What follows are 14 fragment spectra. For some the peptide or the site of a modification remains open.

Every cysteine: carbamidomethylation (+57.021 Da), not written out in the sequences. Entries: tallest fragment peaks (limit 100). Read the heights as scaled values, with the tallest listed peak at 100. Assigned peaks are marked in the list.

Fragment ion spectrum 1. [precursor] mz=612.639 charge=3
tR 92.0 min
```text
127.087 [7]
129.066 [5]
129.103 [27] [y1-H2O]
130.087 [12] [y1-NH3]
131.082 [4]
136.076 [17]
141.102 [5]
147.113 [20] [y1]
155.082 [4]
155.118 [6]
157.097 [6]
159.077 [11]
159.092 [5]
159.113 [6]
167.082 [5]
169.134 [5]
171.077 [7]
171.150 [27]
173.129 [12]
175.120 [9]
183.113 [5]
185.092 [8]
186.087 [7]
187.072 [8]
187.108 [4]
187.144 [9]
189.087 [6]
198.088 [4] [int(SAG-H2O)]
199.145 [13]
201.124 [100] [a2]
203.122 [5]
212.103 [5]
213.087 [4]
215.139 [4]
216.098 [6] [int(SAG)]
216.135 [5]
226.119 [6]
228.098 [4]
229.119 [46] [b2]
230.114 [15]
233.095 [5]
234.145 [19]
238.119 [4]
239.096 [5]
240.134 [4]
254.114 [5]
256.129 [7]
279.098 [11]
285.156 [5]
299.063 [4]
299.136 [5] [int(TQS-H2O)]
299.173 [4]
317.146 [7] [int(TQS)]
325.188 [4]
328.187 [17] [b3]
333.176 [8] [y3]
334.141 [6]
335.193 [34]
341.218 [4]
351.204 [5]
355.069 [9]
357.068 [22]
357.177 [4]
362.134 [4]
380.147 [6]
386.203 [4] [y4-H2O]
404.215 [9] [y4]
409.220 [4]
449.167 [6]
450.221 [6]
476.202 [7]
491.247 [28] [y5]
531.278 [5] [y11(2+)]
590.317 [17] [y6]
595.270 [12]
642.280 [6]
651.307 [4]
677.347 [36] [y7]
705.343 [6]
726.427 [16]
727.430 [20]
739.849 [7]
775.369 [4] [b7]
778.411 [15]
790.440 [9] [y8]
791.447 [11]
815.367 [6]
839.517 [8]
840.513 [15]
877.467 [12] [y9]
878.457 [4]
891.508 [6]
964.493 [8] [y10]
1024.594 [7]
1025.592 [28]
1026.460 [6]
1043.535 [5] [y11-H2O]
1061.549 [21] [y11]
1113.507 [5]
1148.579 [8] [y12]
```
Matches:
#1 DIVMTQSPSSLSVSAGEK 0.99
Modifications: none

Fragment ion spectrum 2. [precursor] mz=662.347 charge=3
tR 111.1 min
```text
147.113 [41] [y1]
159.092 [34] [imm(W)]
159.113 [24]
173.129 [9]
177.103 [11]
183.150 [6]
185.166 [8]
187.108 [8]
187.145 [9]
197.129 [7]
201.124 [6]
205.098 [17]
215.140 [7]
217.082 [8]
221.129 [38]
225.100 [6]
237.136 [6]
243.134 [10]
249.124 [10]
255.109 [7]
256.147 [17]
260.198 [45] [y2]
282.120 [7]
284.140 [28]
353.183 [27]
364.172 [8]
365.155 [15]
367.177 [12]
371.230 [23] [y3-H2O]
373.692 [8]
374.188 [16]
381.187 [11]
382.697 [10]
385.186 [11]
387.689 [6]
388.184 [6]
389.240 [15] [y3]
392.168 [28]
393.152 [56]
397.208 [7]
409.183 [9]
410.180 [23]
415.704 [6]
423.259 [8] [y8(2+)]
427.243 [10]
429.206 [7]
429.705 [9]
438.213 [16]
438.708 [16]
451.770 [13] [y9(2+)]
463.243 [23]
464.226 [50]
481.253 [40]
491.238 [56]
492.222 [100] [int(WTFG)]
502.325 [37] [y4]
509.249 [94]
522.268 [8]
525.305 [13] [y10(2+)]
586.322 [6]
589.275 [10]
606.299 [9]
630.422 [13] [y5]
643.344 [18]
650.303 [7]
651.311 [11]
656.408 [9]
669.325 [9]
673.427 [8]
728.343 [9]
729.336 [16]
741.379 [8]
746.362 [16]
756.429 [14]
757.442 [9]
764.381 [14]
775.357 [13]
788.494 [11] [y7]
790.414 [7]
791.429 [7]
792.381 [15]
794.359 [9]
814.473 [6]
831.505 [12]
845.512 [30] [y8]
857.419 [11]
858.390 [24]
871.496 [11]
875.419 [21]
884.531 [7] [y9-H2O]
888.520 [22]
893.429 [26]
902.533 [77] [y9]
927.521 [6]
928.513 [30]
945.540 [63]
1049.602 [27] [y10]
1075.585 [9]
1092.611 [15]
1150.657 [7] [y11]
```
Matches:
#1 [Gln->pyro-Glu]-QFYNLWTFGGGTKLEIK 0.99
Modifications: cyclisation to pyroglutamate on the N-terminus

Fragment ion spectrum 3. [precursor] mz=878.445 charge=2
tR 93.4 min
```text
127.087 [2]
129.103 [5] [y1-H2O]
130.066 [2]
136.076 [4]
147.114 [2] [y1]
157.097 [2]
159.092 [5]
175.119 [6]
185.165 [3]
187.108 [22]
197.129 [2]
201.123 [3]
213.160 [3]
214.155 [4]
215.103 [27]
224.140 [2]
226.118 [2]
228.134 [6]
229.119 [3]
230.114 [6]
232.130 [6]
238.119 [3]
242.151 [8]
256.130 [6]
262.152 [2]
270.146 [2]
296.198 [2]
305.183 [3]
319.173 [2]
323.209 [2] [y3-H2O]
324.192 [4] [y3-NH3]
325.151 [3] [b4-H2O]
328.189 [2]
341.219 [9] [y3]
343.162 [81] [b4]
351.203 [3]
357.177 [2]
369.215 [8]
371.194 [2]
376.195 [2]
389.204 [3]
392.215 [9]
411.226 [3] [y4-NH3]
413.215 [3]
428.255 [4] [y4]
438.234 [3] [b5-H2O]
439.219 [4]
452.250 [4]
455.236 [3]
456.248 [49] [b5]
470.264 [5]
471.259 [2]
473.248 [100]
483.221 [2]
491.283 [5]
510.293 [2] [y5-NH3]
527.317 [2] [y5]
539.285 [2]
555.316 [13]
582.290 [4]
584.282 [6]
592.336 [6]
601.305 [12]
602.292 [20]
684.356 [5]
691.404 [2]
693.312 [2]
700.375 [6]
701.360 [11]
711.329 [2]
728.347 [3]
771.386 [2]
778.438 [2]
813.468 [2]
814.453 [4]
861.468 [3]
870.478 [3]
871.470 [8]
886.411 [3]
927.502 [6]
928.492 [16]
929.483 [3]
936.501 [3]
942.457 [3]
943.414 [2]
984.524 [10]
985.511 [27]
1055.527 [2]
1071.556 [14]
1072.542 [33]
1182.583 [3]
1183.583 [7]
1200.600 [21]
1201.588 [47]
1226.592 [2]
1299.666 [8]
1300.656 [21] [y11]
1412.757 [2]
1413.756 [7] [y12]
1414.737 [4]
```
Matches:
#1 TGSPLCIEEIEVSPPK 0.70
#2 TGPSLCIEEIEVSPPK 0.20
The peaks leave doubt about the order of one residue pair.

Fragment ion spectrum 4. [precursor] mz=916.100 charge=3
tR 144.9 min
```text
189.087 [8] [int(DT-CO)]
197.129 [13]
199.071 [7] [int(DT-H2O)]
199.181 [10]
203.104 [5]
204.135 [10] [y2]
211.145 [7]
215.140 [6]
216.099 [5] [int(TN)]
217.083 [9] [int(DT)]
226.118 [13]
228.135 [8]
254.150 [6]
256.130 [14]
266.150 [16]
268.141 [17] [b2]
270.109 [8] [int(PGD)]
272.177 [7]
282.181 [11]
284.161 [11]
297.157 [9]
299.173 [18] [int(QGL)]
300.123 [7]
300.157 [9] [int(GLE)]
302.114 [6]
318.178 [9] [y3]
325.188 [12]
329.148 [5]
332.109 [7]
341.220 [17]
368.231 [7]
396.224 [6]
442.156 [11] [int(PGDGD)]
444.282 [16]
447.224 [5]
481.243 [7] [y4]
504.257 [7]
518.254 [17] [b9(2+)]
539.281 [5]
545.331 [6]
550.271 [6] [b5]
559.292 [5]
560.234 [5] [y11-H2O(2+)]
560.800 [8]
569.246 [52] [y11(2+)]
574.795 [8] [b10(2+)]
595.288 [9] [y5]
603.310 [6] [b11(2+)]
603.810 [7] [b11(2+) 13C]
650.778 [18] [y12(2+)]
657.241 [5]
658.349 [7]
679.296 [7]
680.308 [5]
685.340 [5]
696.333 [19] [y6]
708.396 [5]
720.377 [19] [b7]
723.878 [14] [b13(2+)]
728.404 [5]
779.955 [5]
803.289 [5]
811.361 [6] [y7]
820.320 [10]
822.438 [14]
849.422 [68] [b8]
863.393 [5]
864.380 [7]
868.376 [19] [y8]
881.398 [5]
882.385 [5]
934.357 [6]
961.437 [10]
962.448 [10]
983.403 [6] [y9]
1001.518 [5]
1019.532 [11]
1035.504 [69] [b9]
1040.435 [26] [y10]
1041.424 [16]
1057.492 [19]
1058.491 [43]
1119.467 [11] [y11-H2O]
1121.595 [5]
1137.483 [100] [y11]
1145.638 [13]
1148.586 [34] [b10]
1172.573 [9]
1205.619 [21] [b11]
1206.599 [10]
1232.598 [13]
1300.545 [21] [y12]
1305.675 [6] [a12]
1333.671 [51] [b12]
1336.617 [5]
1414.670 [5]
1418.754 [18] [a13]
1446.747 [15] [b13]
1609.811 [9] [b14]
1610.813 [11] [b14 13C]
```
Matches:
#1 [Gln->pyro-Glu]-QRPGQGLEWIGQIYPGDGDTNYNGK 0.99
Modifications: cyclisation to pyroglutamate on the N-terminus

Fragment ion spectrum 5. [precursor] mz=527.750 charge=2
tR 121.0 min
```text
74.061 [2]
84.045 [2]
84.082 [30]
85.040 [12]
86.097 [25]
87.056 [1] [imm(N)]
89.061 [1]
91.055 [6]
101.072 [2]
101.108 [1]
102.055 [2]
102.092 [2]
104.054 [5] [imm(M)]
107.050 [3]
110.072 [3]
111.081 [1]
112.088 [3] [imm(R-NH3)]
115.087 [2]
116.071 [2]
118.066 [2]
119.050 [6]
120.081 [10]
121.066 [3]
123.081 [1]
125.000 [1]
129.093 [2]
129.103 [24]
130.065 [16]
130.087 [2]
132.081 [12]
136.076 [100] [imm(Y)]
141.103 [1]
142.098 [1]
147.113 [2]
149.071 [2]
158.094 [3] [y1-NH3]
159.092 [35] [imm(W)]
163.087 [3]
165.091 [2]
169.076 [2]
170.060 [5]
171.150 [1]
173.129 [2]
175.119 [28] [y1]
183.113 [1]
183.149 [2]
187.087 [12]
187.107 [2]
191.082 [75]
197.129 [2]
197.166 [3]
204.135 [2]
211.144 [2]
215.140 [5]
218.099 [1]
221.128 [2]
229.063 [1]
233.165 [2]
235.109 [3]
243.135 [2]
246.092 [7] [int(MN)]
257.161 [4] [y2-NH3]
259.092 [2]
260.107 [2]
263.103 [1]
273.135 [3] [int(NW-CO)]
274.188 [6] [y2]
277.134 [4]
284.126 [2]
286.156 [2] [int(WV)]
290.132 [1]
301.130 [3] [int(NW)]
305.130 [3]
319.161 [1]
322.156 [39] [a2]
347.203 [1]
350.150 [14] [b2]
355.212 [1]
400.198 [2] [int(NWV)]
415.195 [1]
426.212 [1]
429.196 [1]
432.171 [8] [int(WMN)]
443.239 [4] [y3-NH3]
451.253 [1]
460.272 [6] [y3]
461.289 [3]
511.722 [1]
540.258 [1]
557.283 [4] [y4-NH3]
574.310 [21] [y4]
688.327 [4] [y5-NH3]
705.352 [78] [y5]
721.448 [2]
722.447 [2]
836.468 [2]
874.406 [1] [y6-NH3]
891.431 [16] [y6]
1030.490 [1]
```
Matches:
#1 YWMNWVR 0.99
Modifications: none

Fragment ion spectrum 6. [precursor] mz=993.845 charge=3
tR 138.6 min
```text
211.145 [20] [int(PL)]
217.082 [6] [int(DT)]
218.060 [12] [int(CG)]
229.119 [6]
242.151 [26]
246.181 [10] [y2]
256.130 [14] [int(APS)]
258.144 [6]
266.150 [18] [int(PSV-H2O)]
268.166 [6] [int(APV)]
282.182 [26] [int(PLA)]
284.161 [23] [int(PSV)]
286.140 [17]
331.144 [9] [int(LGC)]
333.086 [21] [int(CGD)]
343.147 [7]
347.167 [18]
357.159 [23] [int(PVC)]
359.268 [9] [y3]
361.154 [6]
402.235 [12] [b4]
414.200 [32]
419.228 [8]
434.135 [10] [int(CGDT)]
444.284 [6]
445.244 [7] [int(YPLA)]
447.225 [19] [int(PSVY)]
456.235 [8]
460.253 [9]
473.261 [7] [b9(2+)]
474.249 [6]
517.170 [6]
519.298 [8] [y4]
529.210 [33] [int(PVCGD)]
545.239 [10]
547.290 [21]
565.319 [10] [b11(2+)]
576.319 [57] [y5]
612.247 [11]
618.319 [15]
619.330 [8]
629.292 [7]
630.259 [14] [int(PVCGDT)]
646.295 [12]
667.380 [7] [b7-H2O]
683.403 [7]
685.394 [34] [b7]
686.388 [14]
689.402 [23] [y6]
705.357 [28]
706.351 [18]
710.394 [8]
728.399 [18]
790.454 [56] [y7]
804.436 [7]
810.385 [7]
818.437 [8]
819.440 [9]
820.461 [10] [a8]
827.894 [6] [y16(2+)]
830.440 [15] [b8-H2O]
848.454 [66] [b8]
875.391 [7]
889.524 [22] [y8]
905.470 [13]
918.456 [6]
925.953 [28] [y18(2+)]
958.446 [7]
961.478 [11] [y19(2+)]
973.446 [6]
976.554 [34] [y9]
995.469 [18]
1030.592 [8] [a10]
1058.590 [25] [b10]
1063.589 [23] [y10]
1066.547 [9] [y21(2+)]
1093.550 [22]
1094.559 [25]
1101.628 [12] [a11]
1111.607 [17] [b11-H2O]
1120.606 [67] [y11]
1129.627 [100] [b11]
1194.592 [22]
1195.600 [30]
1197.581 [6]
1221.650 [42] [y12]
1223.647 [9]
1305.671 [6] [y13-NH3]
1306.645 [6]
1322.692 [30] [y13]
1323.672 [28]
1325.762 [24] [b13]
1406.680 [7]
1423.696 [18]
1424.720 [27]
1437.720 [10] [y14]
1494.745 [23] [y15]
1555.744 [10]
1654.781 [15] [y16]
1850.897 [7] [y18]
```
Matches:
#1 KTTAPSVYPLAPVCGDTTGSSVTLGCLVK 0.99
Modifications: only the fixed ones

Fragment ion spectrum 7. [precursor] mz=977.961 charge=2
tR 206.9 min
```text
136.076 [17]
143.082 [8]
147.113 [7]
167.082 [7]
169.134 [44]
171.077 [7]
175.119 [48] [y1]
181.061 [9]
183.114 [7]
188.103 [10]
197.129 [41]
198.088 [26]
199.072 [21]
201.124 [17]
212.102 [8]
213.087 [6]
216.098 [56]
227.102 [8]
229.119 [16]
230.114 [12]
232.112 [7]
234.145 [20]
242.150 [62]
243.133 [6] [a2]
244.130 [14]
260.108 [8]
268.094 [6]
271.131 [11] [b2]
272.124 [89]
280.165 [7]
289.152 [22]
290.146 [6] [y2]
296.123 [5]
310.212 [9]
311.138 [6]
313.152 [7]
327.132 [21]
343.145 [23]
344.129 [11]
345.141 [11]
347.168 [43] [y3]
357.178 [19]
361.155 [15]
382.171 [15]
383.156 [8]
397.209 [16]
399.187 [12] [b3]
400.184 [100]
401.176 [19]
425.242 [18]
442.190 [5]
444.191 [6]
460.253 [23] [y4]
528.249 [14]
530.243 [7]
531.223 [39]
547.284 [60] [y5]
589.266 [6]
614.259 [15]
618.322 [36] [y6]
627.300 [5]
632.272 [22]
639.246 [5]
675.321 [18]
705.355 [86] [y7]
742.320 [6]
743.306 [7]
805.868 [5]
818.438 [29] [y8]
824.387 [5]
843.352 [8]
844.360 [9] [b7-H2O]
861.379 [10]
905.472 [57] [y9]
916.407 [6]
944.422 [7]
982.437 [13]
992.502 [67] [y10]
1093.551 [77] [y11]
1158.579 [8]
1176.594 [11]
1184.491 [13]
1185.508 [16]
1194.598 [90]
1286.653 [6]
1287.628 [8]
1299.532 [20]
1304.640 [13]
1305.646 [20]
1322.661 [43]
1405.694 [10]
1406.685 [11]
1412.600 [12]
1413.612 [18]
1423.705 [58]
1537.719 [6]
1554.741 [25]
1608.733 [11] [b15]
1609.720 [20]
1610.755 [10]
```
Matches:
#1 [Acetyl]-DIQM[Oxidation]TQSTSSLSASLGDR 0.90
Modifications: acetylation on the N-terminus and oxidation on M4

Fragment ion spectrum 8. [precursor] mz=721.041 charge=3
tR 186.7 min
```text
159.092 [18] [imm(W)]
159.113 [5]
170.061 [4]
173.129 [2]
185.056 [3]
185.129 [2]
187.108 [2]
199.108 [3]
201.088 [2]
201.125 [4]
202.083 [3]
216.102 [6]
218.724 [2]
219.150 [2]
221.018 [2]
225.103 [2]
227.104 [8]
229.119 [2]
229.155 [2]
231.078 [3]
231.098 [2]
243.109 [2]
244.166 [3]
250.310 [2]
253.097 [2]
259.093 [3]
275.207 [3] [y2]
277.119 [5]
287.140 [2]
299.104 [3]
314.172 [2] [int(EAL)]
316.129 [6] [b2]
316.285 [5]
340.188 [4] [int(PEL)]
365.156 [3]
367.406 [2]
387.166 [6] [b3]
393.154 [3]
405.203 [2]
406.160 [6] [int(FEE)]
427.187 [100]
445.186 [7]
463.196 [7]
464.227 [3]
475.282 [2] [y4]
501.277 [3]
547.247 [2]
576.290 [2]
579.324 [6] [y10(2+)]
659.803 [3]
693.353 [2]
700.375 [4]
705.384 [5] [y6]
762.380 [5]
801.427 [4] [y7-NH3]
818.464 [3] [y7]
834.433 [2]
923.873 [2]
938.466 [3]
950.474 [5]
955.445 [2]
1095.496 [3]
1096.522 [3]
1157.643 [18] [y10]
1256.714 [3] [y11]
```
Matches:
#1 WEALFEEVPELLTEAEKK 0.90
Modifications: none

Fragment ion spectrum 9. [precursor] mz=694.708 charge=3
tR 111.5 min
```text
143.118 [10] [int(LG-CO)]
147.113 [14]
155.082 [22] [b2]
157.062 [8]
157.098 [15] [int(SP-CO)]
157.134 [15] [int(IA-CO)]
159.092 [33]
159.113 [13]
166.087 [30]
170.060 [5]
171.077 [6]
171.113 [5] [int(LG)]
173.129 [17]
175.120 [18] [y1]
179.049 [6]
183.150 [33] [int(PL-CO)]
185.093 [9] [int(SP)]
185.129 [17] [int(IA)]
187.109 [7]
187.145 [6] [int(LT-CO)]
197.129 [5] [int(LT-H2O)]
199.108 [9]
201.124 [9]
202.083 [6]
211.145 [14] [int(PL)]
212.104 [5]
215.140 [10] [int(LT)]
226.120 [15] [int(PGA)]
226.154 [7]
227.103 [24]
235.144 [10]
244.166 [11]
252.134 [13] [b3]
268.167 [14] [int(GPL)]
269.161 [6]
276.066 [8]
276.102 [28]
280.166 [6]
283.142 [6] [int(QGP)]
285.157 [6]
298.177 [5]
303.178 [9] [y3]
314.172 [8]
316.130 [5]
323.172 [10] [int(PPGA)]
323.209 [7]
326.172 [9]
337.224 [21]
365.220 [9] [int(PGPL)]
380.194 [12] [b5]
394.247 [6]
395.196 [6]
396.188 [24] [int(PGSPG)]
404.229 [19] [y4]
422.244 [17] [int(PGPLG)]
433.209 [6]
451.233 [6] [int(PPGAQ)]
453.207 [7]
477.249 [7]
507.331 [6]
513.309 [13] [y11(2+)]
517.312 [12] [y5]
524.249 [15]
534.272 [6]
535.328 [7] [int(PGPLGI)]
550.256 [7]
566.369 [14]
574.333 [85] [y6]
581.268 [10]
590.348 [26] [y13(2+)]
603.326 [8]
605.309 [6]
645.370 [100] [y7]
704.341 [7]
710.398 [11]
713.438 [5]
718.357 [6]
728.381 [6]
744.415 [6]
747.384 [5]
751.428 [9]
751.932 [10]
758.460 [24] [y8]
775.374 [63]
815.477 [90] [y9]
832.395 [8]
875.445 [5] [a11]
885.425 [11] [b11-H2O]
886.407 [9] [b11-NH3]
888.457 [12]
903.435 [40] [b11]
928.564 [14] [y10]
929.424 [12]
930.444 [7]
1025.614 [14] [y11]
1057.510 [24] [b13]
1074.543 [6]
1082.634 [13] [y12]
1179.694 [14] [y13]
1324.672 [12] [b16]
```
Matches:
#1 GPPGAQGPPGSPGPLGIAGLTGAR 0.99
Modifications: none

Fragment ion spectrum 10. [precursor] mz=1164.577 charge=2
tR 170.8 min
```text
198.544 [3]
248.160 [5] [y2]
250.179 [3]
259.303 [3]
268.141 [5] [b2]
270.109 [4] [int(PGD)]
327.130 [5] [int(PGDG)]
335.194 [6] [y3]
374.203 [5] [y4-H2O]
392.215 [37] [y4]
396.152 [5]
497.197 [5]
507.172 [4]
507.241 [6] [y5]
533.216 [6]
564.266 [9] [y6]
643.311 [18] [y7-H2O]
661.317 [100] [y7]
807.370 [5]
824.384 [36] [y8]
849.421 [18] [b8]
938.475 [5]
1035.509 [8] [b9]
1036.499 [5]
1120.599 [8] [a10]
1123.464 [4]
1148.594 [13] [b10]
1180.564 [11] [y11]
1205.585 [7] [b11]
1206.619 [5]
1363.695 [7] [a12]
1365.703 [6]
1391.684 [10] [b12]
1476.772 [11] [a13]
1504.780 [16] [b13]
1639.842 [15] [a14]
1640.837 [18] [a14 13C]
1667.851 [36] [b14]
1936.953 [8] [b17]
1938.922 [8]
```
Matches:
#1 [Gln->pyro-Glu]-QRPGQGLEWIGWIYPGDGSTK 0.99
Modifications: cyclisation to pyroglutamate on the N-terminus

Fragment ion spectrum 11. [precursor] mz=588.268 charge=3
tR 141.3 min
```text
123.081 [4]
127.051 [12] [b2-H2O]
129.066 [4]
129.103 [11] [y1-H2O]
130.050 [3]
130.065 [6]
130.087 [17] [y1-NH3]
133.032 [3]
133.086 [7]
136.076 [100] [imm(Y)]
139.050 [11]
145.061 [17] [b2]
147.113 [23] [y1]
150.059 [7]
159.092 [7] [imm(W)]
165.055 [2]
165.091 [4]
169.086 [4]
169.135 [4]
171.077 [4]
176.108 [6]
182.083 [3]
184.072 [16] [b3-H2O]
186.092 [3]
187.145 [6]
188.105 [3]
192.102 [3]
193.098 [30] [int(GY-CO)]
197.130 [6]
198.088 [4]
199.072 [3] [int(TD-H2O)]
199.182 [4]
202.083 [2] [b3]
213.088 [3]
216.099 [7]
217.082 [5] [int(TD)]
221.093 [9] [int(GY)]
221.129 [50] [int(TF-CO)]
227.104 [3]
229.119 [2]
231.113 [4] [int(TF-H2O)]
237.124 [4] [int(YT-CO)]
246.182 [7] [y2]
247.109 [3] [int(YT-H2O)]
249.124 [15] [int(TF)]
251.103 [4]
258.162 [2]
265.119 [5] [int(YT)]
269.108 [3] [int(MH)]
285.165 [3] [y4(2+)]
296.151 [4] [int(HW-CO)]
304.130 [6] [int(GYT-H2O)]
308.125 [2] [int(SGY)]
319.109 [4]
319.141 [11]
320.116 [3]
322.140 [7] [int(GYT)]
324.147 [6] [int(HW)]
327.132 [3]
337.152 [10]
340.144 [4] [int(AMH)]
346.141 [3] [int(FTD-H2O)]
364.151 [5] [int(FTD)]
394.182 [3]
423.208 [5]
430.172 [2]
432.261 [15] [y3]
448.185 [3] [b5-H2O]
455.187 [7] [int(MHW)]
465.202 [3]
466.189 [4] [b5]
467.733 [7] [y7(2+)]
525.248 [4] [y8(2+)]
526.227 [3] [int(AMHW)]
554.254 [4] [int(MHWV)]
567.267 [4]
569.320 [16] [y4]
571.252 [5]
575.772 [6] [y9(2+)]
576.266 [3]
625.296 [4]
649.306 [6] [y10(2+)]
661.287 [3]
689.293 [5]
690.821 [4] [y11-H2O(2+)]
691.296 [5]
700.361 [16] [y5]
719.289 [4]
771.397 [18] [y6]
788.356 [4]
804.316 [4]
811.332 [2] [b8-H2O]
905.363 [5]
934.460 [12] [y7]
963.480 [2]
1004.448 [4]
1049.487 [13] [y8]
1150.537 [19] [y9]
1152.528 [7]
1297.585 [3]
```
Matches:
#1 GSGYTFTDYAMHWVK 0.99
Modifications: none

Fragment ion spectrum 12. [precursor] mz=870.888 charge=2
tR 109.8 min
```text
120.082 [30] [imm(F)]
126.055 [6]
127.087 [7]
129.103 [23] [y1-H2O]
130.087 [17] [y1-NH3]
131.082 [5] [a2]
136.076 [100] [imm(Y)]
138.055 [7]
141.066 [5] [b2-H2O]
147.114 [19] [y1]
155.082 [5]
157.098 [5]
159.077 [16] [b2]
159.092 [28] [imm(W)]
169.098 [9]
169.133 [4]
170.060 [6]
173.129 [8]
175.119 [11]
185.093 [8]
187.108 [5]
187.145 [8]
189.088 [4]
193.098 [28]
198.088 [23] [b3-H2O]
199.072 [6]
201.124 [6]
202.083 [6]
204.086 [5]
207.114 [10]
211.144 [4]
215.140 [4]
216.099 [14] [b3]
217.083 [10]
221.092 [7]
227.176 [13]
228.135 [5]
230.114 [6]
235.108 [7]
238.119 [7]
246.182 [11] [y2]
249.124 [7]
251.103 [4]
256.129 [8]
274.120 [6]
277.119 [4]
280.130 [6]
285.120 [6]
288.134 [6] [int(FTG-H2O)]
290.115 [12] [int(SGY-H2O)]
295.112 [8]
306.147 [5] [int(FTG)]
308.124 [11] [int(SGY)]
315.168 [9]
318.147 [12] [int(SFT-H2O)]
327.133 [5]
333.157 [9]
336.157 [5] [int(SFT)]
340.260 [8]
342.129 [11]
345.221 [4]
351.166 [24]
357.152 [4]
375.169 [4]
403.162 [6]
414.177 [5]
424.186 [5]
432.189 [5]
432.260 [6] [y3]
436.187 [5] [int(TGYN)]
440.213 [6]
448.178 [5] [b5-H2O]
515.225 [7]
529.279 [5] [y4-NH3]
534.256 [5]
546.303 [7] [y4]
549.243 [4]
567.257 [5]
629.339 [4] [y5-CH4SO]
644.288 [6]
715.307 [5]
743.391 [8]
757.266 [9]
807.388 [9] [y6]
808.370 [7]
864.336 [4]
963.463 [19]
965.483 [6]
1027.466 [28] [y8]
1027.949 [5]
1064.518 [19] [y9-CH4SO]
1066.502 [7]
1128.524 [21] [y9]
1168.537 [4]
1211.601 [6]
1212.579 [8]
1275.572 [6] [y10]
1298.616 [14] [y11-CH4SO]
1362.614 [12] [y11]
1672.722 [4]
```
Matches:
#1 ASGYSFTGYNM[Oxidation]NWVK 0.99
Modifications: oxidation on M11

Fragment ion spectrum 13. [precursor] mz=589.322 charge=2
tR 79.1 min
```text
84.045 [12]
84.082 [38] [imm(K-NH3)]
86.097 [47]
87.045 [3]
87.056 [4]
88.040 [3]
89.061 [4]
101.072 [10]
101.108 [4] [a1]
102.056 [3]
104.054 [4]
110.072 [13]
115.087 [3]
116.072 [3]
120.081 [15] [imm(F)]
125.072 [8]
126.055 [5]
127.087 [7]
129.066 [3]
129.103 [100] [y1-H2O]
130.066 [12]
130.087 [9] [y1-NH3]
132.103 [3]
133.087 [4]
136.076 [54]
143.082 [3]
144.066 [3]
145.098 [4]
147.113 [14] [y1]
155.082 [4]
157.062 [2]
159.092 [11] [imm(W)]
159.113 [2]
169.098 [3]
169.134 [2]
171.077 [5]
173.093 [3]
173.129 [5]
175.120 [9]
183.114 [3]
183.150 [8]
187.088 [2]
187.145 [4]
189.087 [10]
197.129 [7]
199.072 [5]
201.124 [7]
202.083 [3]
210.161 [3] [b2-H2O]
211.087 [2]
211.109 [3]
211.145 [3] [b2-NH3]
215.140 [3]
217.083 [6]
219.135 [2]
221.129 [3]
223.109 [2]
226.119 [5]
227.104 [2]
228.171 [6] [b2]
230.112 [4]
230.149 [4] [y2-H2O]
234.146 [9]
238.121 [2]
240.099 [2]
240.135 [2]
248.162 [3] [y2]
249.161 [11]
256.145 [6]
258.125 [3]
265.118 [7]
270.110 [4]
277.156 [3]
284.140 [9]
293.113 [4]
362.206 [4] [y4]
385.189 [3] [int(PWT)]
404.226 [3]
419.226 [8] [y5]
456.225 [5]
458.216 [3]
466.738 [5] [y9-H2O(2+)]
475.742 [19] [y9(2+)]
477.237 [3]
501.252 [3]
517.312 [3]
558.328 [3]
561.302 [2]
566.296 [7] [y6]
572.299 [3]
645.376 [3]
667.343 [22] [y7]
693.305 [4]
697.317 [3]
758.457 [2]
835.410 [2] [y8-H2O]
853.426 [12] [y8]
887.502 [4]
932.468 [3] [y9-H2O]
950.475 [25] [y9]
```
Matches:
#1 KVPWTFGGGTK 0.99
Modifications: none

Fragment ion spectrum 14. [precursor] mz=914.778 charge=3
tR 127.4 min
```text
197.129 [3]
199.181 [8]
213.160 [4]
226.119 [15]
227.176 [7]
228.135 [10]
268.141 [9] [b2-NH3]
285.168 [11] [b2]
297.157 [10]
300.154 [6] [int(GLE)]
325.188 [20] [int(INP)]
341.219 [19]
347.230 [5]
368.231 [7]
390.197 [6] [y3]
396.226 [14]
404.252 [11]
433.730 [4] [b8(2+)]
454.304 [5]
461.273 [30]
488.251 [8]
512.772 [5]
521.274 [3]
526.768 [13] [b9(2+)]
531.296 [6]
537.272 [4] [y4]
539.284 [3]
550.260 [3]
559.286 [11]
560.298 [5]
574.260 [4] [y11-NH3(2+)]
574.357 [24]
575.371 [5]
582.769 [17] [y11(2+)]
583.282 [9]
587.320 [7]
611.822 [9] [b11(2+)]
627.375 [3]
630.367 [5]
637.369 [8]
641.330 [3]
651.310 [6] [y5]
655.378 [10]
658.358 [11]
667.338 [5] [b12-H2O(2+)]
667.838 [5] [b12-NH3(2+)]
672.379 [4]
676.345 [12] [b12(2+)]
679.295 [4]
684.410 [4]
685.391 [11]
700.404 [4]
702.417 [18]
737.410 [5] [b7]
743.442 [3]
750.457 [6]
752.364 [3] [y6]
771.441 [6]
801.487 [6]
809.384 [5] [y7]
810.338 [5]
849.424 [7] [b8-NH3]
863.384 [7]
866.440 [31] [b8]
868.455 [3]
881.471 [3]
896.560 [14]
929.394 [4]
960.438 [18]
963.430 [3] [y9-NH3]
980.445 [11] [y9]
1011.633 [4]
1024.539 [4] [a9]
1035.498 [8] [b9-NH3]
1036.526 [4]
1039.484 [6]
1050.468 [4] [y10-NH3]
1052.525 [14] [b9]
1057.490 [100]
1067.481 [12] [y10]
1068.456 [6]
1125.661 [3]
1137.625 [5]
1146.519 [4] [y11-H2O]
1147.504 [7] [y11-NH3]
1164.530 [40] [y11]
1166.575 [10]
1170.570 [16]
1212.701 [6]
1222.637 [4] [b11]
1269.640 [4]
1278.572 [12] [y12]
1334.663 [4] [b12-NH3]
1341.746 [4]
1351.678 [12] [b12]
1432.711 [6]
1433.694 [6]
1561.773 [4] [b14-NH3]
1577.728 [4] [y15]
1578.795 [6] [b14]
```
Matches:
#1 QRPGQGLEWIGEINPSNGGTNFNEK 0.99
Modifications: none

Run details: Digestion of the proteins employed trypsin. Instrument: Q Exactive HF (fragmentation by HCD).